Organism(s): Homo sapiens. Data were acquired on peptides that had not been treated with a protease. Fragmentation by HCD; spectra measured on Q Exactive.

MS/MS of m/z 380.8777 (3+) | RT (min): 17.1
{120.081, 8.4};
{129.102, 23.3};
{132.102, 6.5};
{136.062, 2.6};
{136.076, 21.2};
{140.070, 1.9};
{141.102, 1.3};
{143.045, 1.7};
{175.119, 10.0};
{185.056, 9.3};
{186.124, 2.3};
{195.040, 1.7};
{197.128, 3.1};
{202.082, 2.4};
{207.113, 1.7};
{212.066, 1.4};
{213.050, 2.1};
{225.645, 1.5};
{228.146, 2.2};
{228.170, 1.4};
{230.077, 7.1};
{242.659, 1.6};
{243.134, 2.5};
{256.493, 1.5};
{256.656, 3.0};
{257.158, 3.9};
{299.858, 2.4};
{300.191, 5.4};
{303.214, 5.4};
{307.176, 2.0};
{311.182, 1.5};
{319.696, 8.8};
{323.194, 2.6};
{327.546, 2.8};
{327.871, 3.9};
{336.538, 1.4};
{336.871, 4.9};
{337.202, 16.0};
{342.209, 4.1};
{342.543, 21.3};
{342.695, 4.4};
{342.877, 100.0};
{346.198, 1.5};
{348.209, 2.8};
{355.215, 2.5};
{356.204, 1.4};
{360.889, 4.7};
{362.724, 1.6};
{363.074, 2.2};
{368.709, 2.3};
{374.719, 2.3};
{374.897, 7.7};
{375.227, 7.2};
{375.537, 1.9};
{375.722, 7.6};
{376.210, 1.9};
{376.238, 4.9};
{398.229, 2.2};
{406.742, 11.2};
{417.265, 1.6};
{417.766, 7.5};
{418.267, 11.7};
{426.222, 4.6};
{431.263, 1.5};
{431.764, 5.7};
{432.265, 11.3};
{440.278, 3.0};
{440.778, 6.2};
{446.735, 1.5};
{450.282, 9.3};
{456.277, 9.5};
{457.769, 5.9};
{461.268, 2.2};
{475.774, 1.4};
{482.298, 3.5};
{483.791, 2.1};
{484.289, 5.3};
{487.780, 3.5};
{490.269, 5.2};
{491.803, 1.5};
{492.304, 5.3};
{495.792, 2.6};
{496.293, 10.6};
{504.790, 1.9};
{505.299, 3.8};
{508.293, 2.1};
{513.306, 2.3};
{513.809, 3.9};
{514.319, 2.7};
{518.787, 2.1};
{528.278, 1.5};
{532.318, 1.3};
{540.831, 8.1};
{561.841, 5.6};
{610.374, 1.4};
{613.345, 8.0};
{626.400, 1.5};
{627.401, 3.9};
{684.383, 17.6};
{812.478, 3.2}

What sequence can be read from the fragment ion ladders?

Precursor: m/z 380.8777; charge: 3+; neutral mass: 1139.611 Da.

Stepping through the y ions from the C-terminus, beginning from water plus a proton (19.018):
y1 175.119: +156.101 = R
y2 303.214: +128.095 = K
y3 450.282: +147.068 = F
y4 613.345: +163.063 = Y
y5 684.383: +71.038 = A
y6 812.478: +128.095 = K
Interval from the last y ion to the full peptide (MH+): 328.14 = a gap (residues unknown)

b ions, from the N-terminus, starting at a proton (1.007):
b2 230.077: +229.070 = tentatively D + N, order unknown
b? 528.278: +298.201 = a gap (residues unknown)

Across the two ladders, b 230.077 to the complement of y 812.478: 99.07 = V

So far the sequence reads <229.070>VKAYFKR, with masses in place of the unread parts.

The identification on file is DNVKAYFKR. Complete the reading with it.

- DN: calculated 229.070, observed 229.070
Peptide mass: 1139.609 Da (calculated).

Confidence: very high
Labelled peaks: imm. F = 120.08 | imm. Y = 136.08 | y1 = 175.12 | a2 = 202.08 | b2-H2O = 212.07 | b2-NH3 = 213.05 | y3^2 = 225.65 | b2 = 230.08 | y2 = 303.21 | y4^2 = 307.18 | y5^2 = 342.70 | y6-NH3^2 = 398.23 | y6^2 = 406.74 | y3 = 450.28 | y7^2 = 456.28 | y8-NH3^2 = 504.79 | b5 = 528.28 | y4 = 613.35 | y5 = 684.38 | y6 = 812.48